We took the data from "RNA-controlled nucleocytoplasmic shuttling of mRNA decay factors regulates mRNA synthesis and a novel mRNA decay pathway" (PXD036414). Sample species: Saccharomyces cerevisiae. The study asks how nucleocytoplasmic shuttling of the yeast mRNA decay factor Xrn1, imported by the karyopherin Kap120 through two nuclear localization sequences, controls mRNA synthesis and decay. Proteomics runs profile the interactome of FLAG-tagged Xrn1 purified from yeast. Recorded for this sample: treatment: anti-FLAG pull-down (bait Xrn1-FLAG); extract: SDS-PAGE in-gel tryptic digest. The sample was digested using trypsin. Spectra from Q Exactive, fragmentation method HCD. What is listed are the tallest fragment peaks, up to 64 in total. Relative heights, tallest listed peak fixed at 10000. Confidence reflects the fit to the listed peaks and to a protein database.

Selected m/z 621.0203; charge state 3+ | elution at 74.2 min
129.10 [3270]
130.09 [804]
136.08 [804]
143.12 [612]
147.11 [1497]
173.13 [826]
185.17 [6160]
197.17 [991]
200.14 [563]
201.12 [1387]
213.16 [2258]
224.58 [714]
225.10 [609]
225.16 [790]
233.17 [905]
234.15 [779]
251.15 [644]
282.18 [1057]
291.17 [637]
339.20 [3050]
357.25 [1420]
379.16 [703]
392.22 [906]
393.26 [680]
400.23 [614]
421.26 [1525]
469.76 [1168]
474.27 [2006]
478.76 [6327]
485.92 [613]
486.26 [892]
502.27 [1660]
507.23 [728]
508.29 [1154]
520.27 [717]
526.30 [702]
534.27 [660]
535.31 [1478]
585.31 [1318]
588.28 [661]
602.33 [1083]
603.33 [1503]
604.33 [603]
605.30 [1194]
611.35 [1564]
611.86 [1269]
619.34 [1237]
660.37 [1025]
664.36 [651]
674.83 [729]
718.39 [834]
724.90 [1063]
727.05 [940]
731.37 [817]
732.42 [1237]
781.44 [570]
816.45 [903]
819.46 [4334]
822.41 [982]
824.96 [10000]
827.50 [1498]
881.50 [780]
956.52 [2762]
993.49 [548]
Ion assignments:
y1	147.11
y7	827.50
y11++	660.37
y12++	724.90
y13++	781.44
y14++	824.96
y15++	881.50
b2	213.16
y1-H2O	129.10
y1-NH3	130.09
y3-NH3	357.25
y14-NH3++	816.45
b3-H2O	282.18
a2	185.17
Sequences that fit:
* VISLEINHQPVQEVKK (0.90)
Elemental formula: C83H141N23O25
Calculated mass: 1860.0469 Da
Matched intensity: 35%
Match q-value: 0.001
Protein match: Eukaryotic translation initiation factor 5B (FUN12, P39730)
Location: 917-932
Residues whose order the peaks leave open: I6-Q9, P10-K15